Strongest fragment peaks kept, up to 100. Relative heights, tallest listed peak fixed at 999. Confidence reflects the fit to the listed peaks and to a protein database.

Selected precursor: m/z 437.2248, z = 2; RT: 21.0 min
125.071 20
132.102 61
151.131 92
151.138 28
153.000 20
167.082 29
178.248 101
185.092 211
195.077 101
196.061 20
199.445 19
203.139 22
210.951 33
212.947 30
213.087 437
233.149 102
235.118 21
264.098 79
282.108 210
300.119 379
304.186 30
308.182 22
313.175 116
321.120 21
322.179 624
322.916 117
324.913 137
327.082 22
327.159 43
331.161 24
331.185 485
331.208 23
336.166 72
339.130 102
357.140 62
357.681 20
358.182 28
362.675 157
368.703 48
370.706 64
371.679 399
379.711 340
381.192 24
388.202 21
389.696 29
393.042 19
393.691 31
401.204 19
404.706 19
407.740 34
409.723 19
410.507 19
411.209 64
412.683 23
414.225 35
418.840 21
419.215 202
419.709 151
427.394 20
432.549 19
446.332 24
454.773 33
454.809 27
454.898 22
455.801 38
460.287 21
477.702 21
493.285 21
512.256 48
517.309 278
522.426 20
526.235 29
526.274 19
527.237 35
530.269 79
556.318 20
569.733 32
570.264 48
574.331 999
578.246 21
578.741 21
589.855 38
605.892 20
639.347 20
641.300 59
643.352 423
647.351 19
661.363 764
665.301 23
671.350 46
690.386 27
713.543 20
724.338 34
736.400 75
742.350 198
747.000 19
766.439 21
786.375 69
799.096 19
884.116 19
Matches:
  DPSGGRATL (confidence 0.99)
Modified residues: none; Calculated monoisotopic mass: 872.4352 Da; Precursor mass error: -0.2 ppm; Order taken from the database: none
Peaks accounted for:
132.10 → y1+
185.09 → a2+
195.08 → b2-H2O+
213.09 → b2+
233.15 → y2+
282.11 → b3-H2O+
300.12 → b3+
304.19 → y3+
322.18 → y7-H2O++
331.19 → y7++
339.13 → b4-H2O+
357.14 → b4+
358.18 → int SGGR
362.68 → b8-H2O++
370.71 → y8-H2O++
371.68 → b8++
379.71 → y8++
460.29 → y4+
517.31 → y5+
526.27 → int PSGGRA
556.32 → y6-H2O+
570.26 → b6+
574.33 → y6+
641.30 → b7+
643.35 → y7-H2O+
661.36 → y7+
724.34 → b8-H2O+
742.35 → b8+

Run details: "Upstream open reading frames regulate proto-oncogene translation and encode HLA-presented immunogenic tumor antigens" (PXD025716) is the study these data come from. Species sampled: Homo sapiens. HLA class I immunoaffinity purification with pan-HLA antibody W6/32 from CD34-enriched progenitor cells; peptides separated on 25 cm PepMap nano-LC column, 90 min gradient, Orbitrap Fusion Lumos, data-dependent top-speed CID, m/z 400–650. Sample details: material: CD34-enriched hematopoietic progenitor cells from mobilized blood; clinical group: benign (no hematological malignancy); extract: HLA class I peptides (W6/32 immunoaffinity); method: nano-LC-MS/MS, Orbitrap Fusion Lumos, CID, positive. The samples were not digested with a protease. Fragmentation was carried out by CID.